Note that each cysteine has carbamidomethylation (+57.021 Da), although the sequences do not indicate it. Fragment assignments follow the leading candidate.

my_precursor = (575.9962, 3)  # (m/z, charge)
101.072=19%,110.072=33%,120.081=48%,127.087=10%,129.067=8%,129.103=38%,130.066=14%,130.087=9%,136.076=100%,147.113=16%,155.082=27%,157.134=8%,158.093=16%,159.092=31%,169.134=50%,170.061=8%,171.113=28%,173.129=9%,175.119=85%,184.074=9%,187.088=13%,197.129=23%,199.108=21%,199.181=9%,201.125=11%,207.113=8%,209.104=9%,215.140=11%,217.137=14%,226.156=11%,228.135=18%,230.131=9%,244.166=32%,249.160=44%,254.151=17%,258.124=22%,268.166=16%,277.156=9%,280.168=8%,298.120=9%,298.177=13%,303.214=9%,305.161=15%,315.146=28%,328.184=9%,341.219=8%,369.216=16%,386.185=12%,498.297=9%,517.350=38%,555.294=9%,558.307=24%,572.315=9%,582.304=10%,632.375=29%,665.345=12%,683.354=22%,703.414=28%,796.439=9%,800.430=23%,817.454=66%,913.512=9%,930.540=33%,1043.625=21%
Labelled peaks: 101.072: Imm-Q | 158.093: y1-NH3 | 159.092: Imm-W | 171.113: a2 | 175.119: y1 | 199.108: b2 | 268.166: int. PVA | 280.168: b3-H2O | 298.177: b3 | 303.214: y2 | 341.219: a4 | 369.216: b4 | 386.185: int. AWQ | 517.350: y4 | 555.294: b5 | 582.304: int. PVAWQ | 632.375: y5 | 665.345: b6-H2O | 683.354: b6 | 703.414: y6 | 796.439: b7 | 800.430: y7-NH3 | 817.454: y7 | 913.512: y8-NH3 | 930.540: y8 | 1043.625: y9
Proposed sequence: TPVAWQLLNADTLKR, almost certain, 99%
Modifications: none
Formula: C78H128N22O22
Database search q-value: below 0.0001
Protein's organism: Neurospora crassa
Observed mass: 1724.967 Da
Order not fixed by the main ion series: T1-P2, T12-L13

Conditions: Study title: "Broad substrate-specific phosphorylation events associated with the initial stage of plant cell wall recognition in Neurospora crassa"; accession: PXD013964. This one is from Neurospora crassa. Sample conditions: strain: FGSC 2489; genotype: wild type; medium: Vogel's salts, pre-grown on 2% sucrose; treatment: cellobiose; dose: 0.5%; time: 2 minute. Proteins were digested with trypsin. Which instrument? Q Exactive.